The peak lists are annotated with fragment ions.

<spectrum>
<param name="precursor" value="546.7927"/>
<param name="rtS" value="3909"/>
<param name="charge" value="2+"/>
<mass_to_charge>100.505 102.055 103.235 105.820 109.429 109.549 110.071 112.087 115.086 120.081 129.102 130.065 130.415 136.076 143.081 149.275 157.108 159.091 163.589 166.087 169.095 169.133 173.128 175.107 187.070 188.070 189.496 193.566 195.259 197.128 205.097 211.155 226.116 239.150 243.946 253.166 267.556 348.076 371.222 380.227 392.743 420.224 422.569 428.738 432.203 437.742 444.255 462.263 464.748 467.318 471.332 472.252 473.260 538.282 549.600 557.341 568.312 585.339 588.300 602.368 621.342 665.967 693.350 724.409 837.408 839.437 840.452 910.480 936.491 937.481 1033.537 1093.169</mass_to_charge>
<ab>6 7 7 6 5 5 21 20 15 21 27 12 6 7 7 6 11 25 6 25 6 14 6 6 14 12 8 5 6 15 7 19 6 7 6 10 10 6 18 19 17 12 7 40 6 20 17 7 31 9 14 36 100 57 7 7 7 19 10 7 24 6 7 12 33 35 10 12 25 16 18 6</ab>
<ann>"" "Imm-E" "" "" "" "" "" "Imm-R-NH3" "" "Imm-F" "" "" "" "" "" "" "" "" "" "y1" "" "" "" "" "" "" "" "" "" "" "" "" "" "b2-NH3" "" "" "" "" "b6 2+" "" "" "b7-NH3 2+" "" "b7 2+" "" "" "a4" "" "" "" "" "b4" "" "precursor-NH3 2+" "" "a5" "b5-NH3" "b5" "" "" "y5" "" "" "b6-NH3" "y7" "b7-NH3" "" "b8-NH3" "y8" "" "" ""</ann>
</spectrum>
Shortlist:
1. RVSEIRDAF (99%)
Mass error: -1.4 ppm
Explained intensity: 40%
From protein: Rho GTPase-activating protein 4 (ARHGAP4, P98171)
Taxon: Homo sapiens
Neutral mass: 1091.571 Da
Residues the ladder does not order: S3-E4

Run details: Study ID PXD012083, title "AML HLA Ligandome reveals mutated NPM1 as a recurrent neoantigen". Source organism: Homo sapiens. Cell lysis, HLA class I capture with W6/32 or HLA-DR capture with L243 on Protein A Sepharose, acetic acid elution, MWCO filtration, C18 StageTip desalting; nanoLC-MS/MS on in-house C18 columns, Orbitrap Elite (patients) or Fusion Lumos (cell lines). Conditions of this sample: material: peripheral blood mononuclear cells; clinical group: acute myeloid leukemia; extract: HLA-bound peptides (immunoprecipitation). There was no protease digestion in this experiment. How were the ions fragmented? By HCD.